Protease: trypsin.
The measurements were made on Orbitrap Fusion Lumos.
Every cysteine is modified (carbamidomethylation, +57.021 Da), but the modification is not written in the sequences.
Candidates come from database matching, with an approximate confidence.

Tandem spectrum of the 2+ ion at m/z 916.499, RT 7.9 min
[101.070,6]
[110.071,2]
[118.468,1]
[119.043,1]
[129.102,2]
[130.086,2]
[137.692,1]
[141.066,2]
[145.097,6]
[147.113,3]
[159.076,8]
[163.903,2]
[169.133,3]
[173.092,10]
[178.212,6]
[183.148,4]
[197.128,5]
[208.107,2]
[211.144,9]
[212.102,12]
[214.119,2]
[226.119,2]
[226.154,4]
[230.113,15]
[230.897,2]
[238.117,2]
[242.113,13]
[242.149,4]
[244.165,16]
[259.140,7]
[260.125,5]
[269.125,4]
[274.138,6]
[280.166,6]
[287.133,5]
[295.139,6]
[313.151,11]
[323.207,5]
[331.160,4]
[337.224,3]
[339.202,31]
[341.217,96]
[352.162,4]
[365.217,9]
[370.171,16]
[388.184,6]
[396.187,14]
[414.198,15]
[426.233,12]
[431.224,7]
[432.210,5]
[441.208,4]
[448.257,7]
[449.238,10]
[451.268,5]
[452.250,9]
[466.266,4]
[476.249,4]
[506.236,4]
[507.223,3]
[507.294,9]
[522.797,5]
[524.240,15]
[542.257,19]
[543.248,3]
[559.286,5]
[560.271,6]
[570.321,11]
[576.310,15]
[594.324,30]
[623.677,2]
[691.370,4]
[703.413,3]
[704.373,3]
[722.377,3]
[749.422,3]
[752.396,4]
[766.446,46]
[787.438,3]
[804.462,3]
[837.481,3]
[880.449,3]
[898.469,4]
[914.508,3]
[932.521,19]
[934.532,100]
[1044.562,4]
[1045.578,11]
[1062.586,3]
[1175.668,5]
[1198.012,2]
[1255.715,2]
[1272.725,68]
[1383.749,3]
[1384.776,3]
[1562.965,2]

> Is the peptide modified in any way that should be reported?
The answer is no.

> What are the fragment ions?
147.113 y1
244.165 y2
341.217 y3
570.321 y5
766.446 y7
837.481 y8
934.532 y9
1062.586 y10
1175.668 y11
1272.725 y12
173.092 b2
274.138 b3
331.160 b4
432.210 b5
560.271 b6
898.469 b9
129.102 y1-18
130.086 y1-17
226.154 y2-18
323.207 y3-18
451.268 y4-18
452.250 y4-17
749.422 y7-17
522.797 y10-18^2
1383.749 y13-17
313.151 b4-18
414.198 b5-18
542.257 b6-18
752.396 b8-18
880.449 b9-18
145.097 a2
141.066 int(TG-18)
159.076 int(TG)
169.133 int(PV-28)
183.148 int(PL-28)
197.128 int(PV)
211.144 int(PL)
212.102 int(TQ-18)
226.119 int(QP)
230.113 int(TQ)
242.113 int(TGT-18)
242.149 int(LQ)
260.125 int(TGT)
269.125 int(GTQ-18)
287.133 int(GTQ)
339.202 int(QPL)
365.217 int(PAPV)
388.184 int(TGTQ)
426.233 int(PVTQ)
466.266 int(PAPVT)
507.294 int(PLQPA)
594.324 int(PAPVTQ)
101.070 immonium Q

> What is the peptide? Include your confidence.
TATGTQPLQPAPVTQPPK
Conf.: very strong

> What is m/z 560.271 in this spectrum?
At m/z 560.271 the ion is b6, which denotes the first 6 residues (TATGTQ), charge 1+.

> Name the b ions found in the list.
b2, b3, b4, b5, b6 and b9.